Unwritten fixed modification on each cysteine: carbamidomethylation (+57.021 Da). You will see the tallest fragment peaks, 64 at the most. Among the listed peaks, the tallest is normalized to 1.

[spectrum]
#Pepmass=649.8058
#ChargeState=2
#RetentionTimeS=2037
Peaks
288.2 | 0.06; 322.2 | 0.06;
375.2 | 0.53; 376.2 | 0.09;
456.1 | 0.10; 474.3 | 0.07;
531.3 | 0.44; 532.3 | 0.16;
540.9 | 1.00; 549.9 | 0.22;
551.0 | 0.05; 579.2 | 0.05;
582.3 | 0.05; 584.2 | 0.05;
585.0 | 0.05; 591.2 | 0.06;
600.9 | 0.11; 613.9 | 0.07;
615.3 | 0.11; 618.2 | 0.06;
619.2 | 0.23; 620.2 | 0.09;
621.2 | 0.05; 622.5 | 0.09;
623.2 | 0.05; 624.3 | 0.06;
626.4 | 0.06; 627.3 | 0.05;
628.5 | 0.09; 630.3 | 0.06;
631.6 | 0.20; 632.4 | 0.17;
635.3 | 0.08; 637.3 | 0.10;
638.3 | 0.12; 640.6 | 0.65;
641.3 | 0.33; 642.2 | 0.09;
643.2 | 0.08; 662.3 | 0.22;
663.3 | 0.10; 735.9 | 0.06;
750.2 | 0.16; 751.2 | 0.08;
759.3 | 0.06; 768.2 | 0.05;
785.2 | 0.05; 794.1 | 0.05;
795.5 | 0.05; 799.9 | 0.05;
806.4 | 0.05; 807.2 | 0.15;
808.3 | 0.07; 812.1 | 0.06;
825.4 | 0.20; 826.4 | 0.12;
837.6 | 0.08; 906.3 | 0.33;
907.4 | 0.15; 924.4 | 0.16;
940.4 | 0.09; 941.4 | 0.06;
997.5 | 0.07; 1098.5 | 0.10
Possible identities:
1. Q(+0.98)ATGDYMGVSLR (98%)
Modified residues: deamidation on Q1 | Calculated monoisotopic mass: 1297.5973 Da | Bond coverage: 9 of 11 | From protein: Laminin subunit alpha-5 (LAMA5, O15230) | Residues: 2789-2800 | Neutral mass: 1297.597 Da
Identified fragments: 288.2 [y2], 375.2 [y3], 474.3 [y4], 531.3 [y5], 662.3 [y6], 825.4 [y7], 940.4 [y8], 997.5 [y9], 1098.5 [y10], 549.9 [y10++], 637.3 [b6], 768.2 [b7], 924.4 [b9], 540.9 [y10-H2O++], 456.1 [b5-H2O], 619.2 [b6-H2O], 750.2 [b7-H2O], 807.2 [b8-H2O], 906.3 [b9-H2O], 640.6 [p-H2O++], 376.2 [y3 isotope], 532.3 [y5 isotope], 663.3 [y6 isotope], 826.4 [y7 isotope], 907.4 [b9-H2O isotope], 941.4 [y8 isotope]

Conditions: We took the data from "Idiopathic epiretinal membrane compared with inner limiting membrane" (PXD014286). Species sampled: Homo sapiens. Recorded for this sample: material: epiretinal membrane; clinical group: idiopathic epiretinal membrane. The sample was digested using trypsin. Instrument: Orbitrap Fusion (fragmentation by CID). Low-resolution MS/MS; allow 0.5 m/z on fragment masses.